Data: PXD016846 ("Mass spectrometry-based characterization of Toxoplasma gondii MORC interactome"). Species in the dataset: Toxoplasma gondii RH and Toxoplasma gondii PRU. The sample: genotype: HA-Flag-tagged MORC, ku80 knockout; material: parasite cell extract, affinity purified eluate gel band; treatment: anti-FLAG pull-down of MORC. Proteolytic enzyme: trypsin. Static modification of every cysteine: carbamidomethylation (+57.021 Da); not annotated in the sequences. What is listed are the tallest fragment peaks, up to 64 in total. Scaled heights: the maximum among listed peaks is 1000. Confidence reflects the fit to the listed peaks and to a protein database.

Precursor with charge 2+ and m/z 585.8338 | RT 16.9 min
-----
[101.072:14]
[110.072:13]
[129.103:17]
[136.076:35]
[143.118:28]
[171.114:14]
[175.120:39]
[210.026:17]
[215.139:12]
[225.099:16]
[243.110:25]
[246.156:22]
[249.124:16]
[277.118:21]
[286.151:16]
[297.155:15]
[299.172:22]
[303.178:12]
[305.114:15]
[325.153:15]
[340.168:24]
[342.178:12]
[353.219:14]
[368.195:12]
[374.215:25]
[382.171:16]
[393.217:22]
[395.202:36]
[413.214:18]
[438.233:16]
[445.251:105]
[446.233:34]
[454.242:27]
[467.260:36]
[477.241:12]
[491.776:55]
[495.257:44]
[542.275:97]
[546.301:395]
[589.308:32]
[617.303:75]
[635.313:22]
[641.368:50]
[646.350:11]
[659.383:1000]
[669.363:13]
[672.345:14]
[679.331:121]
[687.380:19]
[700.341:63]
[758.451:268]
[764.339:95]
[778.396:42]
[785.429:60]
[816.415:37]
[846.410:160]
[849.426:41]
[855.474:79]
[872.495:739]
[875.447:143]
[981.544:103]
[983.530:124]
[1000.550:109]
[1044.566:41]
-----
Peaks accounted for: 101.072 -> immonium Q; 143.118 -> a2; 171.114 -> b2; 175.120 -> y1; 215.139 -> internal-LT; 243.110 -> internal-QN; 286.151 -> y2-NH3; 299.172 -> b3; 303.178 -> y2; 342.178 -> internal-QNV; 374.215 -> y3; 395.202 -> b4-H2O; 413.214 -> b4; 445.251 -> y4; 491.776 -> y9-H2O^2; 495.257 -> b5-NH3; 546.301 -> y5; 641.368 -> y6-H2O; 659.383 -> y6; 758.451 -> y7; 855.474 -> y8-NH3; 872.495 -> y8; 983.530 -> y9-NH3; 1000.550 -> y9
Peptide candidates:
- GLQNVLTAAQR (confidence 0.99)
Modified residues: none
Molecular formula: C49H87N17O16
Precursor error: +1.2 ppm
Share of listed intensity explained: 67%
Backbone bonds with an ion: 9 of 10
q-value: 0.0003
Neutral mass: 1169.653 Da